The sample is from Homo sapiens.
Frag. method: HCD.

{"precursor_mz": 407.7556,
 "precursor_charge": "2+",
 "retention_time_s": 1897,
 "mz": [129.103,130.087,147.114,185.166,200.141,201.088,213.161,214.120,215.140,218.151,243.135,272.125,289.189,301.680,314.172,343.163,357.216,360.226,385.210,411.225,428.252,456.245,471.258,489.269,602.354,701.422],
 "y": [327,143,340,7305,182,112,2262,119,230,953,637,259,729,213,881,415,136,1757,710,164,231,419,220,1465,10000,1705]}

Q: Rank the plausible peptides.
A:
* LVLEAAAK - 0.99

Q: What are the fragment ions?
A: y1 at 147.11, y2 at 218.15, y3 at 289.19, y4 at 360.23, y5 at 489.27, y6 at 602.35, y6++ at 301.68, y7 at 701.42, b2 at 213.16, y1-H2O at 129.10, y1-NH3 at 130.09, y2-H2O at 200.14, y5-H2O at 471.26, a2 at 185.17, int. EA at 201.09, int. AAA at 214.12, int. LE-CO at 215.14, int. LE at 243.14, int. EAA at 272.13, int. LEA at 314.17, int. EAAA at 343.16, int. LEAA at 385.21

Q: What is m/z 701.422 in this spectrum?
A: The annotation at m/z 701.422 is y7, which stands for the last 7 residues (VLEAAAK), charge 1+.